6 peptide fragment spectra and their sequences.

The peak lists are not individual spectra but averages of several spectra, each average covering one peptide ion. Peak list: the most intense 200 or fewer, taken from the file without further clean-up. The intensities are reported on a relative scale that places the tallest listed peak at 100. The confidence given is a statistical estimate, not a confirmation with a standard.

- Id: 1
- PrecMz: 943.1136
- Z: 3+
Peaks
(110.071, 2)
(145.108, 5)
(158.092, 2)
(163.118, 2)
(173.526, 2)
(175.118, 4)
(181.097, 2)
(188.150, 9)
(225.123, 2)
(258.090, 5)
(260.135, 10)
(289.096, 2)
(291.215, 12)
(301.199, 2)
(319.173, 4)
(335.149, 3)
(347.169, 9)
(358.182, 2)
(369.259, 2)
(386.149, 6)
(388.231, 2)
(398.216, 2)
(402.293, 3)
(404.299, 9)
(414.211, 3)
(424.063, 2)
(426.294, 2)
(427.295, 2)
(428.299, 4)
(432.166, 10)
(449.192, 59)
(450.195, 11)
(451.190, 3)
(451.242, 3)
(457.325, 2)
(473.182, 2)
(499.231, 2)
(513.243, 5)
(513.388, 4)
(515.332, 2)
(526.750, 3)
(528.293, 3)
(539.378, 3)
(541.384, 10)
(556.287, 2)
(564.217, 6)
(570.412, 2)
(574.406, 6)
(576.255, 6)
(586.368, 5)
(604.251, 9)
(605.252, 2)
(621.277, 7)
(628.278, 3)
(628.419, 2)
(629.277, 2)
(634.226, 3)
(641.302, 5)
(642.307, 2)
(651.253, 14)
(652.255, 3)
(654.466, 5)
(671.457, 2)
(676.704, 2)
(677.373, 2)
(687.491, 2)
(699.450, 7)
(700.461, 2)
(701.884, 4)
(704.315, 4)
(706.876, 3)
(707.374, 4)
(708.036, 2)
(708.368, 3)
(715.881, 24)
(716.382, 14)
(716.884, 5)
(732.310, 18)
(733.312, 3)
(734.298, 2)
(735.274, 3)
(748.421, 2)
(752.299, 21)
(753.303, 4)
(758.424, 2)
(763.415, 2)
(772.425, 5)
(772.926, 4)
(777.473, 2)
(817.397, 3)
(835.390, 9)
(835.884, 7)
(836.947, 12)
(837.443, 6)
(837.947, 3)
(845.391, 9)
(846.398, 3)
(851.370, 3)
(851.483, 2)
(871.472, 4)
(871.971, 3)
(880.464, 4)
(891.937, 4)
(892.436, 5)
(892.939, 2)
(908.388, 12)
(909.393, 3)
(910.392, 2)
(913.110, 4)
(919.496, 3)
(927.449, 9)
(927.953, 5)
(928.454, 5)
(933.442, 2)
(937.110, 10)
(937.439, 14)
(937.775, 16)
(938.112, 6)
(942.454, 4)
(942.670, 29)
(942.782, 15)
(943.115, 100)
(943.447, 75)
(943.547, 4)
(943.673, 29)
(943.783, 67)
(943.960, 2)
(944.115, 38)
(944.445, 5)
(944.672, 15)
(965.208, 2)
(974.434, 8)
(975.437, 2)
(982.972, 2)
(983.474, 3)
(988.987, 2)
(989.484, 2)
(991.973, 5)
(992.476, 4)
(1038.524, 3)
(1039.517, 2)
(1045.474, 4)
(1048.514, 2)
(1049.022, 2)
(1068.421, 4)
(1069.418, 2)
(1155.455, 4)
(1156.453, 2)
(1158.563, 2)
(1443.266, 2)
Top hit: [iTRAQ4plex]-DSPC[Carbamidomethyl]QLEALK[iTRAQ4plex]LESC[Carbamidomethyl]GVTSDNC[Carbamidomethyl]R
ID confidence: firm, 99%
Calculated mass: 2826.3190 Da
Bond coverage: 20 of 21
Peak assignments: whole tag 145.108 | y(1)-17 158.092 | y(1) 175.118 | int PC[Carbamidomethyl] 258.090 | b(1) 260.135 | int C[Carbamidomethyl]Q 289.096 | a(2) 319.173 | y(2) 335.149 | b(2) 347.169 | int PC[Carbamidomethyl]Q 386.149 | y(3)-17 432.166 | y(3) 449.192 | y(3) isotope 450.195 | int ALK[iTRAQ4plex] 457.325 | int SPC[Carbamidomethyl]Q 473.182 | int PC[Carbamidomethyl]QL 499.231 | int K[iTRAQ4plex]LE 515.332 | y(4) 564.217 | int ALK[iTRAQ4plex]L 570.412 | a(4) 576.255 | int EALK[iTRAQ4plex] 586.368 | b(4) 604.251 | b(4) isotope 605.252 | int PC[Carbamidomethyl]QLE 628.278 | int LK[iTRAQ4plex]LE 628.419 | int PC[Carbamidomethyl]QLE isotope 629.277 | y(5)-17 634.226 | y(5) 651.253 | y(5) isotope 652.255 | a(5) 704.315 | b(10)-18^2 706.876 | b(10)-17^2 707.374 | b(10)^2 715.881 | b(10)^2 isotope 716.382 | b(10)^2 2nd isotope 716.884 | b(5) 732.310 | b(5) isotope 733.312 | y(6)-17 735.274 | y(6) 752.299 | y(6) isotope 753.303 | b(11)-18^2 763.415 | b(11)^2 772.425 | b(11)^2 isotope 772.926 | a(6) 817.397 | y(13)^2 835.390 | y(13)^2 isotope 835.884 | b(12)^2 836.947 | b(12)^2 isotope 837.443 | b(12)^2 2nd isotope 837.947 | b(6) 845.391 | b(6) isotope 846.398 | y(7) 851.370 | b(13)^2 880.464 | y(14)^2 891.937 | y(14)^2 isotope 892.436 | y(14)^2 2nd isotope 892.939 | y(8) 908.388 | y(8) isotope 909.393 | y(8) 2nd isotope 910.392 | y(15)^2 927.449 | y(15)^2 isotope 927.953 | y(15)^2 2nd isotope 928.454 | p-18^3 937.110 | p-18^3 isotope 937.439 | p-18^3 2nd isotope 937.775 | p-18^3 3rd isotope 938.112 | p^3 943.115 | p^3 isotope 943.447 | p^3 2nd isotope 943.783 | p^3 3rd isotope 944.115 | b(7) 974.434 | b(7) isotope 975.437 | y(16)-18^2 982.972 | y(16)-18^2 isotope 983.474 | b(15)^2 988.987 | b(15)^2 isotope 989.484 | y(16)^2 991.973 | y(16)^2 isotope 992.476 | b(16)^2 1038.524 | b(8) 1045.474 | y(17)^2 1048.514 | y(17)^2 isotope 1049.022 | y(9) 1068.421 | y(9) isotope 1069.418 | y(10) 1155.455 | y(10) isotope 1156.453 | b(9) 1158.563

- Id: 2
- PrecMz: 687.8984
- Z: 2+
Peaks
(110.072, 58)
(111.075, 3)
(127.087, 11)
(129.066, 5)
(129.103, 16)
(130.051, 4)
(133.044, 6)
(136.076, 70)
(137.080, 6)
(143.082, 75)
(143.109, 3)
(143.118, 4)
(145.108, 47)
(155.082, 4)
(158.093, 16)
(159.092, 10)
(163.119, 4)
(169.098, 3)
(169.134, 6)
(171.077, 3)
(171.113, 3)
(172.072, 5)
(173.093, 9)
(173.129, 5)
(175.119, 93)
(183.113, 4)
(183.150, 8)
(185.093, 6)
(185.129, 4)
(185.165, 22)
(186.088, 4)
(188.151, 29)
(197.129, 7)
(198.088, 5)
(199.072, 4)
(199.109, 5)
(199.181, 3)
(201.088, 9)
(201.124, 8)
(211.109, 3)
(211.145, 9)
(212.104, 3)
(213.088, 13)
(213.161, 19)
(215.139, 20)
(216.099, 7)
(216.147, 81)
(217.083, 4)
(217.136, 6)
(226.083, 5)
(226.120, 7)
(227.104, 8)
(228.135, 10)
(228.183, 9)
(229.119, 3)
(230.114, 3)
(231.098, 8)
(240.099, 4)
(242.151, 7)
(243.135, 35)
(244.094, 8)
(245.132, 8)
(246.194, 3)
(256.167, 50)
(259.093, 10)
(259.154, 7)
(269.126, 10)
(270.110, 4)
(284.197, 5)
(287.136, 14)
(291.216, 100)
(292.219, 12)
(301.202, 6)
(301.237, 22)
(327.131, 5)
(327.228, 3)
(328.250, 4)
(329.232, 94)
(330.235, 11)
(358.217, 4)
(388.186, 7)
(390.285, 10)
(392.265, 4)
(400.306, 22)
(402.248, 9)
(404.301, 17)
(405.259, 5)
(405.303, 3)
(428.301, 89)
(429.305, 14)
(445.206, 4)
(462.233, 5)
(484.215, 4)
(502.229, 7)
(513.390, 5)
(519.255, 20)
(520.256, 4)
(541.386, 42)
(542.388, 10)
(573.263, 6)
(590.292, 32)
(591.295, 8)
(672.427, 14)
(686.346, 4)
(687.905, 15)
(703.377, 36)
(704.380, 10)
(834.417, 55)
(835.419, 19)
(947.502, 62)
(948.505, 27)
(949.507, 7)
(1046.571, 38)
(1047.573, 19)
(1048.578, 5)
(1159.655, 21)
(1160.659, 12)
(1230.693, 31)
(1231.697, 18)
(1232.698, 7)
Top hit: [iTRAQ4plex]-AIVLMLAGGTER
ID confidence: firm, 99%
Calculated mass: 1373.7823 Da
Bond coverage: 9 of 11
Peak assignments: int AG 129.066 | whole tag 145.108 | y(1)-17 158.093 | y(1) 175.119 | int LA 185.129 | int IV-28 185.165 | int AGG 186.088 | a(1) 188.151 | int GGT-18 198.088 | int TE-18 213.088 | int IV 213.161 | int GGT 216.099 | b(1) 216.147 | int LM-28 217.136 | int TE 231.098 | int LAG 242.151 | int LM 245.132 | y(2)-17 287.136 | a(2) 301.237 | b(2) 329.232 | b(2) isotope 330.235 | int LML 358.217 | y(3)-17 388.186 | a(3) 400.306 | b(3) 428.301 | b(3) isotope 429.305 | y(4)-17 445.206 | y(4) 462.233 | y(5)-17 502.229 | a(4) 513.390 | y(5) 519.255 | y(5) isotope 520.256 | b(4) 541.386 | b(4) isotope 542.388 | y(6)-17 573.263 | y(6) 590.292 | y(6) isotope 591.295 | b(5) 672.427 | p^2 687.905 | y(7) 703.377 | y(7) isotope 704.380 | y(8) 834.417 | y(8) isotope 835.419 | y(9) 947.502 | y(9) isotope 948.505 | y(9) 2nd isotope 949.507 | y(10) 1046.571 | y(10) isotope 1047.573 | y(10) 2nd isotope 1048.578 | y(11) 1159.655 | y(11) isotope 1160.659

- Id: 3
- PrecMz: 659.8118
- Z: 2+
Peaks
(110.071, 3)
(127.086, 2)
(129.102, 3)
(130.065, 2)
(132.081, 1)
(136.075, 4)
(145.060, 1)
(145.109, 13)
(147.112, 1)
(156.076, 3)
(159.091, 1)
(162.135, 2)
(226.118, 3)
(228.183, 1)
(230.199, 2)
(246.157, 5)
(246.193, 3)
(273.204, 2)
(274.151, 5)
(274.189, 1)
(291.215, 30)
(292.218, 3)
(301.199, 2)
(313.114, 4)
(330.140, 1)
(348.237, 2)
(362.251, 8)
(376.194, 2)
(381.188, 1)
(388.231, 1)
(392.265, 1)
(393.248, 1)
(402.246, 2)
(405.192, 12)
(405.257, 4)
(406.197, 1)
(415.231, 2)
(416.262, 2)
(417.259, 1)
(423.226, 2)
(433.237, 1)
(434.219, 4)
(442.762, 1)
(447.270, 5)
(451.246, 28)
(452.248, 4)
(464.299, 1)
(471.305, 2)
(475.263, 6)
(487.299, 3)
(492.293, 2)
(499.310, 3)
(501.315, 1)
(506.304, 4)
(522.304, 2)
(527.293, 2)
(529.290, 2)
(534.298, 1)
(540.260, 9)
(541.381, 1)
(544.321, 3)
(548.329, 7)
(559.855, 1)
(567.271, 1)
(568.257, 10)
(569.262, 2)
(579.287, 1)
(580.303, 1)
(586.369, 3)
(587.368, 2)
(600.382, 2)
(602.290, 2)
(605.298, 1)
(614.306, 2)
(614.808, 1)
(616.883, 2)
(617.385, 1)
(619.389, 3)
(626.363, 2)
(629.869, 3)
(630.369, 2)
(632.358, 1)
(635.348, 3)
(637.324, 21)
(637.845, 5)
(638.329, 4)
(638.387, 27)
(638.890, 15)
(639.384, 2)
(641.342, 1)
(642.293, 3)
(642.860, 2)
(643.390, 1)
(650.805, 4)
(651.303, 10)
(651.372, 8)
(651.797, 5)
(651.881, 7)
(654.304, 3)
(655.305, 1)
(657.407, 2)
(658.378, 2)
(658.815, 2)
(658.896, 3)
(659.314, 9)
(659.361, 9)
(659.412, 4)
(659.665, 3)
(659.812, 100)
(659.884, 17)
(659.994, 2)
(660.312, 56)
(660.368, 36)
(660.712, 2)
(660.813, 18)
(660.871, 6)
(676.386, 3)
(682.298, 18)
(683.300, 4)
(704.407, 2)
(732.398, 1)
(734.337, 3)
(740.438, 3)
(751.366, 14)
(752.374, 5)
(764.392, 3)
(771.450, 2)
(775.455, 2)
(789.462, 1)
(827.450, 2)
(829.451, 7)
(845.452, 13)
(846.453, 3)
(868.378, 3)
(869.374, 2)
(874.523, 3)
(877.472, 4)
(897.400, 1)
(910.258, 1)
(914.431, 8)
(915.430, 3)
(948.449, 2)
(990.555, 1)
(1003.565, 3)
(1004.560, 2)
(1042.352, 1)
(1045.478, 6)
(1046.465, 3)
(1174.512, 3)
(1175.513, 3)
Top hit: [iTRAQ4plex]-EMYNWC[Carbamidomethyl]K[iTRAQ4plex]
ID confidence: firm, 99%
Calculated mass: 1317.6089 Da
Bond coverage: 6 of 6
Peak assignments: Y immonium 136.075 | whole tag 145.109 | W immonium 159.091 | a(1) 246.157 | y(1)-18 273.204 | b(1) 274.151 | y(1)-17 274.189 | y(1) 291.215 | y(1) isotope 292.218 | b(2) 405.192 | b(2) isotope 406.197 | y(2)-18 433.237 | y(2)-17 434.219 | y(2) 451.246 | y(2) isotope 452.248 | a(3) 540.260 | b(3) 568.257 | b(3) isotope 569.262 | y(3) 637.324 | y(3) isotope 638.329 | p-18^2 650.805 | p-17^2 651.303 | p-17^2 isotope 651.797 | a(4) 654.304 | a(4) isotope 655.305 | p^2 659.812 | p^2 isotope 660.312 | p^2 2nd isotope 660.813 | b(4) 682.298 | b(4) isotope 683.300 | y(4)-17 734.337 | y(4) 751.366 | y(4) isotope 752.374 | b(5) 868.378 | b(5) isotope 869.374 | y(5)-17 897.400 | y(5) 914.431 | y(5) isotope 915.430 | y(6) 1045.478 | y(6) isotope 1046.465

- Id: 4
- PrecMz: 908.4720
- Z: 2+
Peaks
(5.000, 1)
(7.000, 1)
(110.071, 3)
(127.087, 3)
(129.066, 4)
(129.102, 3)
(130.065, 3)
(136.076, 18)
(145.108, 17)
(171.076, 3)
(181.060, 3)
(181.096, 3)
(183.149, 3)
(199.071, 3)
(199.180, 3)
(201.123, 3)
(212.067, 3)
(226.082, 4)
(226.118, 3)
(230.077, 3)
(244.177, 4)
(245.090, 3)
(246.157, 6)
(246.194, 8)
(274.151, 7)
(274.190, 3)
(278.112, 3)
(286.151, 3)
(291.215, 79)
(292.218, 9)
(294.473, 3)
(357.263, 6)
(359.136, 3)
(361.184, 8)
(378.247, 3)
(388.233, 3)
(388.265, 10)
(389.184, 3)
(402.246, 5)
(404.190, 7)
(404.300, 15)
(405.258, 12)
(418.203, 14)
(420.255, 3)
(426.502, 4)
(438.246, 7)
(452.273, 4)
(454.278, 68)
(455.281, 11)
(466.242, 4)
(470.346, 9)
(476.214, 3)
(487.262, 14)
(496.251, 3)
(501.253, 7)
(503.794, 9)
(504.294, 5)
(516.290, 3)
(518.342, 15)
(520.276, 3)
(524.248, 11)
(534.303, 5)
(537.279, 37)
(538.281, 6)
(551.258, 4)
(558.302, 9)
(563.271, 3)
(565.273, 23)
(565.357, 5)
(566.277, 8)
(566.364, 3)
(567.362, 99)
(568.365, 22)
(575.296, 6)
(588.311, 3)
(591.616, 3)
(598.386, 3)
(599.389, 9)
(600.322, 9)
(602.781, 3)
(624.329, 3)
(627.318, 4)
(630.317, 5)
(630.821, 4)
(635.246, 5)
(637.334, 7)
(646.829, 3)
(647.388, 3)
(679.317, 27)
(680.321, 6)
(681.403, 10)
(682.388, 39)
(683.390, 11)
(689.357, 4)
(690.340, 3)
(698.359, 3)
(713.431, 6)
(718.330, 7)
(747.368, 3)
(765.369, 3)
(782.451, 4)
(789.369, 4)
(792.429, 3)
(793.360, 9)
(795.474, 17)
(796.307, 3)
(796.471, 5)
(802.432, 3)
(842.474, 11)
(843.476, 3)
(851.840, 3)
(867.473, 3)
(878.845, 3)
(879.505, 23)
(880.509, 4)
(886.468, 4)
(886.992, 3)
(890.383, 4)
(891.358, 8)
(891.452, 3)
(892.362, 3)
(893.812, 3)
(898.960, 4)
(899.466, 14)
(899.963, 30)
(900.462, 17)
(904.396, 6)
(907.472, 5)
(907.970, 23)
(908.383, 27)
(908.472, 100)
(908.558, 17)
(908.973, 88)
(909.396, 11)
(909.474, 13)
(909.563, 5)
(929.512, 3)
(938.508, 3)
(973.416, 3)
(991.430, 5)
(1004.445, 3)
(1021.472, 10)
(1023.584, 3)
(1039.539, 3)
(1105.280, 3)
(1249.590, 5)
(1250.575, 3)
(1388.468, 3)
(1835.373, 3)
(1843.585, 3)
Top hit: [iTRAQ4plex]-ESGFNNDLLDLYK[iTRAQ4plex]
ID confidence: firm, 99%
Calculated mass: 1814.9294 Da
Bond coverage: 11 of 12
Peak assignments: Y immonium 136.076 | whole tag 145.108 | int ND 230.077 | a(1) 246.157 | b(1) 274.151 | y(1)-17 274.190 | y(1) 291.215 | y(1) isotope 292.218 | b(2) 361.184 | b(3) 418.203 | y(2) 454.278 | int LLDL 455.281 | a(4) 537.279 | a(4) isotope 538.281 | b(4) 565.273 | b(4) isotope 566.277 | y(3) 567.362 | y(3) isotope 568.365 | b(5) 679.317 | b(5) isotope 680.321 | y(4) 682.388 | y(4) isotope 683.390 | a(6) 765.369 | b(6) 793.360 | y(5) 795.474 | y(5) isotope 796.471 | b(7)-18 890.383 | b(7)-17 891.358 | b(7)-17 isotope 892.362 | p-18^2 899.466 | p-17^2 899.963 | p-17^2 isotope 900.462 | p^2 908.472 | p^2 isotope 908.973 | p^2 2nd isotope 909.474 | b(8)-17 1004.445 | b(8) 1021.472 | y(7) 1023.584 | b(10) 1249.590 | b(10) isotope 1250.575

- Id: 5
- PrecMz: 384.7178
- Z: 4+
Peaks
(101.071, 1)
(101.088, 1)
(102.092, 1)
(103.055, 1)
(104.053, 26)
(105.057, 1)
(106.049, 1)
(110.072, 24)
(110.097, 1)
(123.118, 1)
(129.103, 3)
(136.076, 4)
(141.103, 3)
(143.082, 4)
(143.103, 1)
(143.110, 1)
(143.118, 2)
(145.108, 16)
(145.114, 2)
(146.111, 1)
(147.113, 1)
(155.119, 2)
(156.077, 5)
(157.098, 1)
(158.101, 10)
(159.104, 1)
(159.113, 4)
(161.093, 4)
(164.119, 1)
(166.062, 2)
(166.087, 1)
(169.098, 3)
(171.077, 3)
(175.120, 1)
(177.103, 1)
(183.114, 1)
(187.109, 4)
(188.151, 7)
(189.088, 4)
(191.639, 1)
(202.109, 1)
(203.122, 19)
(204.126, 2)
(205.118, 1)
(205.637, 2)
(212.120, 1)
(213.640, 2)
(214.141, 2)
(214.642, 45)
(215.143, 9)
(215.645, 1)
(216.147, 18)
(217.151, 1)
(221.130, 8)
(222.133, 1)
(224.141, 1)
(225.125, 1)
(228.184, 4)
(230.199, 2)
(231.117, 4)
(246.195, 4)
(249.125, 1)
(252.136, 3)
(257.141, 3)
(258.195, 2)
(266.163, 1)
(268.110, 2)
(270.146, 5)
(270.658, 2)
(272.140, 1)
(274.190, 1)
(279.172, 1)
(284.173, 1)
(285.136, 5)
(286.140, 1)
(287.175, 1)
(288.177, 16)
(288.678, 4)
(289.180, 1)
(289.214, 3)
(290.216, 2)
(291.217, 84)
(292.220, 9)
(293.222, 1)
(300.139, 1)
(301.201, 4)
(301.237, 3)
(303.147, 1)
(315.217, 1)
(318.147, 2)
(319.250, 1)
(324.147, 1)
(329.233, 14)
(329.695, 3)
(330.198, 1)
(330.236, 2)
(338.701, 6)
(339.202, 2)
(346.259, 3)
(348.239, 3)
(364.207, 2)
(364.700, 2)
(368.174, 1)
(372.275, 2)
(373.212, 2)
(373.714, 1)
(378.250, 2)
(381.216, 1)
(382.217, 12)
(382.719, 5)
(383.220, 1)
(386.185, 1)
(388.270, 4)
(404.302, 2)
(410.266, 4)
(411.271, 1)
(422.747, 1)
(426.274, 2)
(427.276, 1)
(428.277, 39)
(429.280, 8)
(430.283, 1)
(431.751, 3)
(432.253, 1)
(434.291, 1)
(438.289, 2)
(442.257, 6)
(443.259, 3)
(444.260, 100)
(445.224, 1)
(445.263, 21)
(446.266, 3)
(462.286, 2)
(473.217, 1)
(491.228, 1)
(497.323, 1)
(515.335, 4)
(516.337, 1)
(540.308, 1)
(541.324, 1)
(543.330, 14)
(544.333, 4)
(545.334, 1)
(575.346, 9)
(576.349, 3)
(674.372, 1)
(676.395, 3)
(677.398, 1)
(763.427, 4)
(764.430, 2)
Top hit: [iTRAQ4plex]-ALDVMVSTFHK[iTRAQ4plex]
ID confidence: firm, 99%
Calculated mass: 1534.8421 Da
Bond coverage: 10 of 10
Peak assignments: M immonium 104.053 | M immonium isotope 105.057 | H immonium 110.072 | whole tag 145.108 | whole tag isotope 146.111 | int VS-28 159.113 | int ST-28 161.093 | int VS-18 169.098 | int ST-18 171.077 | int VS 187.109 | a(1) 188.151 | int ST 189.088 | int VM-28 203.122 | int VM-28 isotope 204.126 | y(2)^2 214.642 | y(2)^2 isotope 215.143 | y(2)^2 2nd isotope 215.645 | b(1) 216.147 | b(1) isotope 217.151 | int TF-28 221.130 | int TF-28 isotope 222.133 | int VM 231.117 | int TF 249.125 | int FH-28 257.141 | y(1)-17 274.190 | int FH 285.136 | int FH isotope 286.140 | y(3)^2 288.177 | y(3)^2 isotope 288.678 | y(3)^2 2nd isotope 289.180 | y(1) 291.217 | y(1) isotope 292.220 | y(1) 2nd isotope 293.222 | int MVS-18 300.139 | a(2) 301.237 | int MVS 318.147 | b(2) 329.233 | y(4)-18^2 329.695 | y(4)-18^2 isotope 330.198 | b(2) isotope 330.236 | y(4)^2 338.701 | y(4)^2 isotope 339.202 | int TFH-18 368.174 | y(5)-18^2 373.212 | y(5)-18^2 isotope 373.714 | y(5)^2 382.217 | y(5)^2 isotope 382.719 | y(5)^2 2nd isotope 383.220 | int TFH 386.185 | y(2)-18 410.266 | y(2)-18 isotope 411.271 | y(6)-18^2 422.747 | y(2) 428.277 | y(2) isotope 429.280 | y(2) 2nd isotope 430.283 | y(6)^2 431.751 | y(6)^2 isotope 432.253 | b(3) 444.260 | b(3) isotope 445.263 | b(3) 2nd isotope 446.266 | int STFH 473.217 | a(4) 515.335 | a(4) isotope 516.337 | b(4) 543.330 | b(4) isotope 544.333 | b(4) 2nd isotope 545.334 | y(3) 575.346 | y(3) isotope 576.349 | b(5) 674.372 | y(4) 676.395 | y(4) isotope 677.398 | y(5) 763.427 | y(5) isotope 764.430

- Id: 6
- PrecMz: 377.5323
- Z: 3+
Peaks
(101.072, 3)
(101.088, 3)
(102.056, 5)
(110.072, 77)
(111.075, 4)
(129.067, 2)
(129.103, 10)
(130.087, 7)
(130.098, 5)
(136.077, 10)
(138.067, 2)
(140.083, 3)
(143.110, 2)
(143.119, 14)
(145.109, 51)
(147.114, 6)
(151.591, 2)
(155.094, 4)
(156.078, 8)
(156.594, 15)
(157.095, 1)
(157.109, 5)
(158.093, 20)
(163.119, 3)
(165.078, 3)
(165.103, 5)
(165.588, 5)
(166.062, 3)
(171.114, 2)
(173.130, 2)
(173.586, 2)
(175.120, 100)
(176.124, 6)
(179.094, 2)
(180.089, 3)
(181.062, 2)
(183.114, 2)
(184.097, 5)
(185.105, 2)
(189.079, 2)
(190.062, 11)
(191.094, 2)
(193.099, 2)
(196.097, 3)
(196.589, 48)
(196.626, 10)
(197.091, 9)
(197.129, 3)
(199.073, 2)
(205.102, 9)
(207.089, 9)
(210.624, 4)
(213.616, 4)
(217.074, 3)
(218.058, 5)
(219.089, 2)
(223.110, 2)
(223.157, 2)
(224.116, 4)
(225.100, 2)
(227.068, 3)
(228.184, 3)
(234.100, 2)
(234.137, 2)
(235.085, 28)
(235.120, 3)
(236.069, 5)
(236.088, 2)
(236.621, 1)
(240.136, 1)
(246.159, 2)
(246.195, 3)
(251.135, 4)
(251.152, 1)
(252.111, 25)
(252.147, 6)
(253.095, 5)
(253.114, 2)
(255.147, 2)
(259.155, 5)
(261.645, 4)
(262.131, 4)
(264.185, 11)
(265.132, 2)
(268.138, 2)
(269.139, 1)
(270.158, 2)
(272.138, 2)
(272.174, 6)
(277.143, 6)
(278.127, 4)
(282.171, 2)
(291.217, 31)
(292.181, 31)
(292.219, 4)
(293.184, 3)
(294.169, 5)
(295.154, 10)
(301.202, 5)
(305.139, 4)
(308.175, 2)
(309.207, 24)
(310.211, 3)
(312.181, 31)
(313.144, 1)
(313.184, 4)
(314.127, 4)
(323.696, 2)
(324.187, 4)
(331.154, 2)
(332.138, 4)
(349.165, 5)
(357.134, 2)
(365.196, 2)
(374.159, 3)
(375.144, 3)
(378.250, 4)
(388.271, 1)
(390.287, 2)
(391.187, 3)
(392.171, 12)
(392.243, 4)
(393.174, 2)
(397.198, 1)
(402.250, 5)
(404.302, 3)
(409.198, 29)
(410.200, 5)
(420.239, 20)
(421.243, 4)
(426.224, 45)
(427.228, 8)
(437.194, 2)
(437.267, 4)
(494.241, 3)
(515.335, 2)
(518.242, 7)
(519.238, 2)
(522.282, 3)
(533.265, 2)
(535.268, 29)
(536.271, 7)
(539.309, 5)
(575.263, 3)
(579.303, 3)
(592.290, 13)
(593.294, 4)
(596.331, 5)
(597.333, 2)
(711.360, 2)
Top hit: [iTRAQ4plex]-FQDGLNHR
ID confidence: firm, 99%
Calculated mass: 1129.5750 Da
Bond coverage: 7 of 7
Peak assignments: Q immonium 101.072 | H immonium 110.072 | H immonium isotope 111.075 | int GL-28 143.119 | whole tag 145.109 | y(2)^2 156.594 | y(2)^2 isotope 157.095 | y(1)-18 157.109 | y(1)-17 158.093 | int GL 171.114 | y(1) 175.120 | y(1) isotope 176.124 | y(3)-17^2 205.102 | y(3)^2 213.616 | int NH-28 224.116 | int NH 252.111 | int NH isotope 253.114 | y(4)-17^2 261.645 | a(1) 264.185 | y(4)^2 270.158 | b(1) 292.181 | b(1) isotope 293.184 | y(2)-18 294.169 | y(2)-17 295.154 | y(2) 312.181 | y(2) isotope 313.184 | int LNH 365.196 | a(2) 392.243 | y(3)-17 409.198 | y(3)-17 isotope 410.200 | b(2) 420.239 | b(2) isotope 421.243 | y(3) 426.224 | y(3) isotope 427.228 | b(3)-17 518.242 | b(3)-17 isotope 519.238 | y(4)-17 522.282 | b(3) 535.268 | b(3) isotope 536.271 | y(4) 539.309 | b(4)-17 575.263 | y(5)-17 579.303 | b(4) 592.290 | b(4) isotope 593.294 | y(5) 596.331 | y(5) isotope 597.333 | y(6) 711.360

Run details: The sample under study is from Plasmodium falciparum. Tandem mass spectra were obtained by HCD.